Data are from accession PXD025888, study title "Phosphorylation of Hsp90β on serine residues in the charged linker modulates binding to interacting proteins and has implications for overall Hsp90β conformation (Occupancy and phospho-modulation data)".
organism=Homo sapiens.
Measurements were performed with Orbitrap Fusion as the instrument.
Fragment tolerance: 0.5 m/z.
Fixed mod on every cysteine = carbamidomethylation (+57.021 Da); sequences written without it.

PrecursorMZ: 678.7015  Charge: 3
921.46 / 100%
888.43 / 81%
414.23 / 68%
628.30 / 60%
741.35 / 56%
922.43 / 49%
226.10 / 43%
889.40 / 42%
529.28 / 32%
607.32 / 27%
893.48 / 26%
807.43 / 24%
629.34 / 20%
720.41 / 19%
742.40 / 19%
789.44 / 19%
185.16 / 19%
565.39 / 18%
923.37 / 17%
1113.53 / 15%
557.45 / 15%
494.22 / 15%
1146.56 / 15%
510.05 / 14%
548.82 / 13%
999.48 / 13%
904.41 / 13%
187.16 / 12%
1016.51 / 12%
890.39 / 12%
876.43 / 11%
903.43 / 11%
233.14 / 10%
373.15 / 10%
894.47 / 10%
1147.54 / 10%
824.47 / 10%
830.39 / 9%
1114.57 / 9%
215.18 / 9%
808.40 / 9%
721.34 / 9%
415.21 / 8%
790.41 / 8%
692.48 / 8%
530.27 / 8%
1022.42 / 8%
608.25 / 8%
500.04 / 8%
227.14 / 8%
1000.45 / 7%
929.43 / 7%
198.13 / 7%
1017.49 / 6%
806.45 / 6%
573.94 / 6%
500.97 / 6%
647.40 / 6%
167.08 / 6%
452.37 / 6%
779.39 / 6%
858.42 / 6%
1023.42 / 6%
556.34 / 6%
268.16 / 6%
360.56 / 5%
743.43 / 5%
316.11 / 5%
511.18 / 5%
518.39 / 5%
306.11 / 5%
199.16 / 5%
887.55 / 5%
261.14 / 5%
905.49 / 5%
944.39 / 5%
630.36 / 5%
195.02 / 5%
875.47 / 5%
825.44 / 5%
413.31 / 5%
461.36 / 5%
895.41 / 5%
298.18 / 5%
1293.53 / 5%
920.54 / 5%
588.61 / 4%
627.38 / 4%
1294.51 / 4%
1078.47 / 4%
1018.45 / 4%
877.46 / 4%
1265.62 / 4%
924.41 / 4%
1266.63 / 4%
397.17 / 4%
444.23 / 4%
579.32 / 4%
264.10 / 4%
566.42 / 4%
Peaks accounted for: y1-H2O (167.08), y1 (185.16), b2 (264.10), y2-H2O (268.16), y4-NH3 (397.17), y4 (414.23), y4 isotope (415.21), b4 (494.22), b9++ (510.05), y5 (529.28), y5 isotope (530.27), y10++ (557.45), b10++ (573.94), a5 (579.32), b5 (607.32), b5 isotope (608.25), y6 (628.30), y6 isotope (629.34), b11++ (647.40), b6 (720.41), b6 isotope (721.34), y7 (741.35), y7 isotope (742.40), b7-H2O (789.44), b7 (807.43), b7 isotope (808.40), b15-H2O++ (830.39), y8 (888.43), y8 isotope (889.40), a8 (893.48), b8-H2O (903.43), b8-NH3 (904.41), b8-NH3 isotope (905.49), b8 (921.46), b8 isotope (922.43), y9-NH3 (999.48), y9-NH3 isotope (1000.45), y9 (1016.51), y9 isotope (1017.49), y10 (1113.53), y10 isotope (1114.57), b10 (1146.56), b10 isotope (1147.54)
Ranking:
* R(+10)PTELLSNPQFIVDGATR(+10) (firm, 99%)
Mods: a heavy SILAC label on R1 and a heavy SILAC label on R18 | Formula: C76[13C]12H144N18[15N]8O28 | Calculated monoisotopic mass: 2033.0809 Da | Error: +0.9 ppm | Cleavages seen: 13 of 17 | Protein: Calpain-1 catalytic subunit (CAPN1, P07384) | Location: 87-104 | Protein's organism: Homo sapiens | Order not fixed by the main ion series: R1-P2, T3-E4, G15-T17